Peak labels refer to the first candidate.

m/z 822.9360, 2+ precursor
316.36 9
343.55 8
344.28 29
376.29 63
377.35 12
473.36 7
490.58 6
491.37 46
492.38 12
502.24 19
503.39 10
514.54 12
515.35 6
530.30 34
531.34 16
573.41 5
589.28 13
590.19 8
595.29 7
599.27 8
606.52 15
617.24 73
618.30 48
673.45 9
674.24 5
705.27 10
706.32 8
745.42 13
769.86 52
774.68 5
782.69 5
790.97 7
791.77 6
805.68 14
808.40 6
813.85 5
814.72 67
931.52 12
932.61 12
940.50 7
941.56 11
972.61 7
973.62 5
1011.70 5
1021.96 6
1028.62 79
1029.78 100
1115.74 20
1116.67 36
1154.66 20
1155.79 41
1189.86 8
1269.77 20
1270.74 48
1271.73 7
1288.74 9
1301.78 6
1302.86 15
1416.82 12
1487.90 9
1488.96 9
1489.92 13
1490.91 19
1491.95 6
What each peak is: 1028.62 y7, 617.24 b3, 376.29 y1, 491.37 y2, 530.30 b2, 344.28 b1, 1269.77 b9, 1115.74 y8, 1154.66 b8, 502.24 a2, 531.34 b2 isotope, 606.52 y3, 589.28 a3 or y3-17, 931.52 y6, 377.35 y1 isotope, 492.38 y2 isotope, 705.27 y4, 316.36 a1, 599.27 b3-18, 473.36 y2-18, 940.50 b6, 1301.78 y9
Best match: (tmt)-NWSPPEVDDK(tmt)
Assignment confidence: secure
Modifications: a TMT 6/10/11-plex tag on the N-terminus and a TMT 6/10/11-plex tag on K10 | Molecular formula: C68[13C]8H115N15[15N]2O23 | Matched intensity: 43% | Backbone bonds with an ion: 8 of 9 | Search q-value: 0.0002 | Source protein: Leucine Rich Repeat family protein (PAPYR_9431, A0ABQ8UD39) | Location: 31-40 | Species: Paratrimastix pyriformis | Measured neutral mass: 1643.857 Da | Order taken from the database: P5-E6

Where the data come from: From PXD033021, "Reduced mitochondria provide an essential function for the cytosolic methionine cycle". This one is from Paratrimastix pyriformis. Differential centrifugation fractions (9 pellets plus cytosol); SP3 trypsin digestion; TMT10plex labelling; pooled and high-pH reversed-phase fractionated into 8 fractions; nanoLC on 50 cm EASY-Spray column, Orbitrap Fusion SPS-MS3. Sample conditions: material: cells; tmt channels: differential centrifugation subcellular fractions (LOPIT). Enzymatic digestion was performed using trypsin. Instrument used: Orbitrap Fusion. Fragmentation used: CID. Fragment masses are of low resolution, good to about 0.5 m/z.